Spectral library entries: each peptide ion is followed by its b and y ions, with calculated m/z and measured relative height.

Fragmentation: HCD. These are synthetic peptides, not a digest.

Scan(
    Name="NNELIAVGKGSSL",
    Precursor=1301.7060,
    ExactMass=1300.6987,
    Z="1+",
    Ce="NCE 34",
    productMz=np.array([358.1357, 471.2198, 548.3038, 229.0931, 491.2824, 647.3723, 718.4094, 584.3038, 655.3409, 831.4935, 996.5472, 1083.5793, 1170.6113]),
    I=np.array([100, 76, 55, 43, 30, 28, 26, 21, 15, 8, 5, 5, 5]),
    ann=["b3", "b4", "y6", "b2", "y5", "y7", "y8", "b5", "b6", "y9", "b10", "b11", "b12"]
)

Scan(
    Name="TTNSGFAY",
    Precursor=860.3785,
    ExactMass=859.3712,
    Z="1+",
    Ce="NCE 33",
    productMz=np.array([253.1183, 203.1026, 461.1991, 182.0812, 404.1776, 608.2675, 317.1456, 544.2402, 400.1867, 679.3046]),
    I=np.array([100, 88, 80, 55, 53, 53, 47, 39, 25, 25]),
    ann=["y2", "b2", "b5", "y1", "b4", "b6", "b3", "y5", "y3", "b7"]
)

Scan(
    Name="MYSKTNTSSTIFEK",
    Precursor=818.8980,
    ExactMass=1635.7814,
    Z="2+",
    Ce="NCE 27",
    productMz=np.array([1127.5579, 671.8461, 423.2238, 1026.5103, 628.3301, 1342.6849, 147.1128, 510.2381, 611.2858, 811.4196, 295.1111, 753.3777, 912.4673, 1214.5721, 276.1554, 724.3876, 1361.6406, 536.3079, 725.3287, 1101.4882]),
    I=np.array([100, 94, 43, 42, 35, 34, 28, 26, 25, 24, 23, 21, 20, 20, 18, 14, 14, 13, 13, 12]),
    ann=["y10", "y12++", "y3", "y9", "y11++", "y12", "y1", "b4", "b5", "y7", "b2", "y13++", "y8", "b11", "y2", "y6", "b12", "y4", "b6", "b10"]
)

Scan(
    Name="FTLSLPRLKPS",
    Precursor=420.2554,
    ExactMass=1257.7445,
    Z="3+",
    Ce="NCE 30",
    productMz=np.array([203.1026, 505.8215, 697.4355, 897.5516, 449.2794, 556.3453, 249.1234, 405.7634, 810.5196, 349.2214, 331.1976, 106.0499, 600.3828, 444.2816, 1010.6357]),
    I=np.array([100, 66, 60, 59, 37, 31, 18, 15, 14, 12, 3, 2, 2, 1, 1]),
    ann=["y2", "y9++", "y6", "y8", "y8++", "y10++", "b2", "y7++", "y7", "y6++", "y3", "y1", "y5", "y4", "y9"]
)

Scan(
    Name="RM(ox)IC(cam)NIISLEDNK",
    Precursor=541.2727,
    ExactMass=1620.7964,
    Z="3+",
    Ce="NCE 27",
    productMz=np.array([705.3414, 691.3015, 818.4254, 804.3855, 402.6964, 618.3093, 505.2253, 346.1544, 417.2278, 261.1557, 577.2585, 289.1329, 147.1128, 376.1827, 409.7163, 917.4695, 931.5095, 353.1743, 502.7544]),
    I=np.array([100, 68, 55, 49, 18, 17, 15, 13, 13, 12, 9, 7, 6, 6, 4, 3, 3, 2, 2]),
    ann=["y6", "b5", "y7", "b6", "b6++", "y5", "y4", "b5++", "b3", "y2", "b4", "b4++", "y1", "y3", "y7++", "b7", "y8", "y6++", "b8++"]
)